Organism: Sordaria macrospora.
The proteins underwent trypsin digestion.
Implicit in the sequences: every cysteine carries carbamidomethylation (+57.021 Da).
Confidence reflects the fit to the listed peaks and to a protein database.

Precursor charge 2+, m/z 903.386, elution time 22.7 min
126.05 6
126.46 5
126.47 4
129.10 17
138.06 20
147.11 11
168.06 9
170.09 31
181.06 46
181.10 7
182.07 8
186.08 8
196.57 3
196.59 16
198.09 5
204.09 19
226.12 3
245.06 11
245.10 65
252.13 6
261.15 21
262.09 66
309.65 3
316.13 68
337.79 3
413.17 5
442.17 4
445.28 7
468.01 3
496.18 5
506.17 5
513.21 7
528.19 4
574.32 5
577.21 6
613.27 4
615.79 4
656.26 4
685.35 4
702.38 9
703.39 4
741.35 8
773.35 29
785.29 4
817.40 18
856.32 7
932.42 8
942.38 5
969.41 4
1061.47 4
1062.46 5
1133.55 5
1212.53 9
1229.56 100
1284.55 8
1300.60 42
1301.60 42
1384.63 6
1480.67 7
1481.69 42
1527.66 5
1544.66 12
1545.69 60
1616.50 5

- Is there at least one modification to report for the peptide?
  Yes. To report: oxidation on M2 and oxidation on M4.

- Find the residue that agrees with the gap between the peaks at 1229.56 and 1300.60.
  The gap is 71.04, which matches alanine (A), residue mass 71.04.

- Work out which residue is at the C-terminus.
  It is lysine (K).

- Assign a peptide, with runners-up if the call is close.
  {"NM(ox)PM(ox)APAEDDQEALNK": "99%"}

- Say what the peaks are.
    1229.56 y11+
  316.13 internal-PM(ox)A
  262.09 b2+
  1301.60 y12+ isotope
  1300.60 y12+
  261.15 y2+
  817.40 y7+
  129.10 y1-H2O+
  1544.66 y14+
  245.06 b2-NH3+
  147.11 y1+
  1212.53 y11-NH3+
  702.38 y6+
  932.42 y8+
  445.28 y4+
  513.21 b5-CH4SO+
  856.32 b8-H2O+
  577.21 b5+
  198.09 b2-CH4SO+
  574.32 y5+
  1527.66 y14-NH3+
  506.17 b4+
  528.19 internal-PAEDD
  1061.47 y9+
  656.26 b6-H2O+
  685.35 y6-NH3+

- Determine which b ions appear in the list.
  b2, b4 and b5.

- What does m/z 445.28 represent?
  The peak at m/z 445.28 is assigned to y4+, which represents the last 4 residues (ALNK), charge 1+.

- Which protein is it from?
  mRNA decay factor PAT1 domain-containing protein (SMACR_04662, A0A8S8ZVE5), residues 556 to 571.

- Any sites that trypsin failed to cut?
  Zero missed sites.